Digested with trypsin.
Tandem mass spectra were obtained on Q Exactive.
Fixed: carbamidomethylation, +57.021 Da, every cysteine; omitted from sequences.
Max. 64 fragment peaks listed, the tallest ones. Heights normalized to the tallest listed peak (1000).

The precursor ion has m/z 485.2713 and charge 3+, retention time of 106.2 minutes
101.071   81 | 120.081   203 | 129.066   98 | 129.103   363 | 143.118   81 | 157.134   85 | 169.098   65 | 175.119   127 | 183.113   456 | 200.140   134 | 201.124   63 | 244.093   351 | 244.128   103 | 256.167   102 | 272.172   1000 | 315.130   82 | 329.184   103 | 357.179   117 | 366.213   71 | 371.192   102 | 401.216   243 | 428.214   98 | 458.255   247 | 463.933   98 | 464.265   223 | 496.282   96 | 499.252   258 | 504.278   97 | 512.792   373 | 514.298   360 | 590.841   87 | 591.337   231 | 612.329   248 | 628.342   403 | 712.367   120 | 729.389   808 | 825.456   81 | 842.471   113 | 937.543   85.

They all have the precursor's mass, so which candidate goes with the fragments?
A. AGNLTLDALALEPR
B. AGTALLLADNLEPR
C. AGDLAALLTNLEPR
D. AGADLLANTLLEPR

C - AGDLAALLTNLEPR. For the b and y ions, the match counts are 5 for A, 6 for B, 12 for C and 9 for D.

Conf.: 99%
Labelled peaks: 101.071 [a2] | 129.066 [b2] | 175.119 [y1] | 244.093 [b3] | 256.167 [internal LAA] | 272.172 [y2] | 329.184 [a4] | 357.179 [b4] | 371.192 [internal DLAA] | 401.216 [y3] | 428.214 [b5] | 499.252 [b6] | 514.298 [y4] | 628.342 [y5] | 712.367 [y6-17] | 729.389 [y6] | 842.471 [y7] | 937.543 [y8-18]